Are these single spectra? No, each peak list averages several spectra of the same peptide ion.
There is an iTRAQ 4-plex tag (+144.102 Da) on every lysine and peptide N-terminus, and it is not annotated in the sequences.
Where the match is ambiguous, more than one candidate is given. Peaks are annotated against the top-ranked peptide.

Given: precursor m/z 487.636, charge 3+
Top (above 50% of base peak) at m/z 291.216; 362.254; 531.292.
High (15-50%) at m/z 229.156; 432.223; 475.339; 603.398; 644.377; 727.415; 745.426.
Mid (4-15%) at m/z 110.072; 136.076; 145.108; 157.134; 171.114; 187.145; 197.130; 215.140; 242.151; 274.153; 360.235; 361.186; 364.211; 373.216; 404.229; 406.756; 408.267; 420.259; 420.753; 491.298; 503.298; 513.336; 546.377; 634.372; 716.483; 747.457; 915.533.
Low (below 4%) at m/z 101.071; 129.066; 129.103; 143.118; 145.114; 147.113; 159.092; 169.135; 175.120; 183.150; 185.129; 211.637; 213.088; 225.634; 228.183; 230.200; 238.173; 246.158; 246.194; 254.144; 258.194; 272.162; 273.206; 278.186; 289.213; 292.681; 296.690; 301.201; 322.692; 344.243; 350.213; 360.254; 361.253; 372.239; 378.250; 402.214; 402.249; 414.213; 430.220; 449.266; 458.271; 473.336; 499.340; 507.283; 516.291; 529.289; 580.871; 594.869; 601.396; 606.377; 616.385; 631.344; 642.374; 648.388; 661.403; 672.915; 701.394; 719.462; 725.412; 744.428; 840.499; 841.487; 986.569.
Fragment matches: 101.07 (internal-GA-CO) | 129.07 (internal-GA) | 143.12 (internal-AV-CO) | 145.11 (tag ion) | 157.13 (internal-AI-CO) | 171.11 (internal-AV) | 185.13 (internal-AI) | 187.15 (internal-LT-CO) | 197.13 (internal-LT-H2O) | 215.14 (internal-LT) | 238.17 (y3++) | 242.15 (internal-LGA) | 246.16 (a1+) | 272.16 (internal-TLG) | 273.21 (y1-H2O+) | 274.15 (b1+) | 291.22 (y1+) | 344.24 (y2-H2O+) | 361.19 (b2+) | 362.25 (y2+) | 404.23 (a3+) | 414.21 (b3-H2O+) | 432.22 (b3+) | 475.34 (y3+) | 503.30 (a4+) | 531.29 (b4+) | 546.38 (y4+) | 603.40 (y5+) | 616.39 (a5+) | 644.38 (b5+) | 716.48 (y6+) | 727.42 (b6-H2O+) | 745.43 (b6+) | 840.50 (b7-H2O+) | 915.53 (b8+) | 986.57 (b9+)
Best candidate: ESAVLTLGAIAK
Posterior probability: 0.99
Mods: only the fixed ones | Elemental formula: C60[13C]6H117N15[15N]2O19 | Monoisotopic mass: 1459.8854 Da | Bonds covered: 11 of 11

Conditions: The sample comes from Plasmodium falciparum. The experiment used HCD for fragmentation.